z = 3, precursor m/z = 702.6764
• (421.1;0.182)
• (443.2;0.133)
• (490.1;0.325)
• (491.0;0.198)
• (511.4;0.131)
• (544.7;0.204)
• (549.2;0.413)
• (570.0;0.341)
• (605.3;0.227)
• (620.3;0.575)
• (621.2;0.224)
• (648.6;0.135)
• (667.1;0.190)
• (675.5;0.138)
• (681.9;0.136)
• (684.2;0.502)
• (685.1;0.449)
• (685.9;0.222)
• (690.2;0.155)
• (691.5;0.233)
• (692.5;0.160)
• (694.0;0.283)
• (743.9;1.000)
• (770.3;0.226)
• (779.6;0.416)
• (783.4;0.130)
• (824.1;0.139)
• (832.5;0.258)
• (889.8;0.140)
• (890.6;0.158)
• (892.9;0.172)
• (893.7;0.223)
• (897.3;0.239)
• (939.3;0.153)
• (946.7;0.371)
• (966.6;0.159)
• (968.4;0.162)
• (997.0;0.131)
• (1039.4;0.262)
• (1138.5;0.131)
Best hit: ITIDPDDPTAVANYAQVM[+15.9949]R
Confidence: 0.99
Modified residues: oxidation on M18
Monoisotopic mass: 2105.0099 Da
Error: -1.2 ppm
Bond coverage: 12 of 18
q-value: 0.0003
Neutral mass: 2105.007 Da
Labelled peaks:
y3 +VM[+15.9949]R	421.1
y4 +Q	549.2
y5 +A	620.3
y6 +Y	783.4
y7 +N	897.3
y15++	832.5
y16++ +D	889.8
y17++ +I	946.7
y18++ +T	997.0
b4	443.2
b10	1039.4
b12++ +VA	605.3
b14++ +NY	743.9
b15++ +A	779.6
b17++ +QV	892.9
b18++ +M[+15.9949]	966.6
b10-H2O++	511.4
y10++ or b11++	570.0
b7 or b15-H2O++	770.3
y8 or b9	968.4
y10 or b11	1138.5
y5 iso1	621.2

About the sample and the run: Proteolytic enzyme: trypsin. The method of fragmentation was CID. MS2 resolution: low (0.5 m/z tolerance).